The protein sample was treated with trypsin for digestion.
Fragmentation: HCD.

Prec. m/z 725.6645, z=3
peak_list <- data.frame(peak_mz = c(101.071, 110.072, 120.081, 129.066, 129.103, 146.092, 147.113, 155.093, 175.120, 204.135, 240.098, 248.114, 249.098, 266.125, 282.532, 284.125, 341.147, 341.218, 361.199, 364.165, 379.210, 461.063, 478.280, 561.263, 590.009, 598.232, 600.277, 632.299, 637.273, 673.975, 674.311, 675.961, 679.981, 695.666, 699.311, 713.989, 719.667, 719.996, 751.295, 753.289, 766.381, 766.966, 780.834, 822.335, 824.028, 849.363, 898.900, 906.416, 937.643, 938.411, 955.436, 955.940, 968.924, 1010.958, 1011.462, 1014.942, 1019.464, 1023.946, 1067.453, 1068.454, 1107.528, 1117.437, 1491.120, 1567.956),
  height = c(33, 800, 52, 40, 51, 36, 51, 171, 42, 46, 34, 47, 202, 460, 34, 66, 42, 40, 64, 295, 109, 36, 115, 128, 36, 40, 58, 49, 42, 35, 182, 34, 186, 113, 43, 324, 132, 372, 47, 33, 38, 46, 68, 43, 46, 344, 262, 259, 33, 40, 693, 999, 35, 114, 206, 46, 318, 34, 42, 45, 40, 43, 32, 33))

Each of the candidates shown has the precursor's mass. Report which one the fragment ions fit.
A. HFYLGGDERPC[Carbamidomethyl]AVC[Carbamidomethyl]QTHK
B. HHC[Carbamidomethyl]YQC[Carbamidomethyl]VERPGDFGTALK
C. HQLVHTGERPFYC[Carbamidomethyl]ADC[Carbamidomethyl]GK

Candidate C: HQLVHTGERPFYC[Carbamidomethyl]ADC[Carbamidomethyl]GK.

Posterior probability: 90%
Matched peaks: Imm-Q 101.071; Imm-H 110.072; Imm-F 120.081; y1-H2O 129.103; y1 147.113; y2 204.135; y4(2+) 240.098; b2-H2O 248.114; b2-NH3 249.098; b2 266.125; internal QLV 341.218; b3-H2O 361.199; y3 364.165; b3 379.210; b4 478.280; y10(2+) 637.273; y17(3+) 679.981; prec-H2O(3+) 719.667; prec-NH3(3+) 719.996; y13(2+) 780.834; y14(2+) 849.363; y15(2+) 898.900; b15(2+) 906.416; y16(2+) 955.436; y16(2+) 13C 955.940; y17-NH3(2+) 1010.958; y17-NH3(2+) 13C 1011.462; b17(2+) 1014.942; y17(2+) 1019.464; y9 1117.437